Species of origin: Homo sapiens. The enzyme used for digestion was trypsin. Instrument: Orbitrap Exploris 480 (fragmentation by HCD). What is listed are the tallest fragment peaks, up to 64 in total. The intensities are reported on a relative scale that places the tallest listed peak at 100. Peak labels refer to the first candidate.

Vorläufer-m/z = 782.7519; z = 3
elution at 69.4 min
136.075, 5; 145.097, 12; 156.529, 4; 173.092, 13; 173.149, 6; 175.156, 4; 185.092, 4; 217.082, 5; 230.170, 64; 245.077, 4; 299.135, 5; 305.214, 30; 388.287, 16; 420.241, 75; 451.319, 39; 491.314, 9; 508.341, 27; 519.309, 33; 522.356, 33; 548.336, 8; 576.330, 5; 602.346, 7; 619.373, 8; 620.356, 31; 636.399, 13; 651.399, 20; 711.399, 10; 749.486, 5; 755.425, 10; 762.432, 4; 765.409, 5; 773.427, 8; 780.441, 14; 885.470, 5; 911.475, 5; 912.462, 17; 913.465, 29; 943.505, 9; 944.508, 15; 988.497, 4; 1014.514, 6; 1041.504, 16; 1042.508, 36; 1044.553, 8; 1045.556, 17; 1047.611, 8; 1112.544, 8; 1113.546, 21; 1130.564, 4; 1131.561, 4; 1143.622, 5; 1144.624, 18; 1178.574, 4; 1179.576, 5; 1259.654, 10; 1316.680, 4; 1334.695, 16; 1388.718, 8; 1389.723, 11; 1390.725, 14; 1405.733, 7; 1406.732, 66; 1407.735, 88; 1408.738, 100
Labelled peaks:
| m/z | ion |
|---|---|
| 136.075 | immonium Y |
| 305.214 | intact tag |
| 451.319 | y1 |
| 522.356 | y2 |
| 651.399 | y3 |
| 762.432 | y4-H2O |
| 780.441 | y4 |
| 943.505 | y5 |
| 1044.553 | y6 |
| 1143.622 | y7 |
Peptide call: (+304.21)-ADLEAQRDVTYEEAK(+304.21) (high, 85%)
Chemical formula: C89[13C]14H166N22[15N]4O35; Precursor error: -0.9 ppm; Cleavages seen: 7 of 14; From protein: Ras-related protein Rab-14 (RAB14, P61106); Protein positions: 126-140; Protein's organism: Homo sapiens; Neutral mass: 2345.234 Da; Stretches of unproven order: A1-D8